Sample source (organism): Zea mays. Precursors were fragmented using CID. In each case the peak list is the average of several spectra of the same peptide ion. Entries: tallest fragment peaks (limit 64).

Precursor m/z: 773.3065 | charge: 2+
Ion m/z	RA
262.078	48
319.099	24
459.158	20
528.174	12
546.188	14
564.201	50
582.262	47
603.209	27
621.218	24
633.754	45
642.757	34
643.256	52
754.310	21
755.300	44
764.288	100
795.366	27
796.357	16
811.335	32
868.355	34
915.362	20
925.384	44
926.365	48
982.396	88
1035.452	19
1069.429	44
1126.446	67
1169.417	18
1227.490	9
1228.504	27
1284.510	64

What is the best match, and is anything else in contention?
1. TC[Carbamidomethyl]GTGSGGGGGDFEMR (secure)

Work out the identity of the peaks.
262.078  b2
319.099  b3
459.158  b5-H2O
546.188  b6-H2O
564.201  b6
582.262  y4
603.209  b7-H2O
621.218  b7
633.754  y14-H2O²⁺
642.757  y14²⁺
643.256  y14²⁺+i
754.310  y6
764.288  prec-H2O²⁺
811.335  y7
868.355  y8
925.384  y9
982.396  y10
1069.429  y11
1126.446  y12
1227.490  y13
1284.510  y14

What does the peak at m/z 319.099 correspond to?
Peak m/z 319.099 -> b3: the first 3 residues (TCG), charge 1+.

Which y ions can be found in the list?
y4, y6, y7, y8, y9, y10, y11, y12, y13 and y14.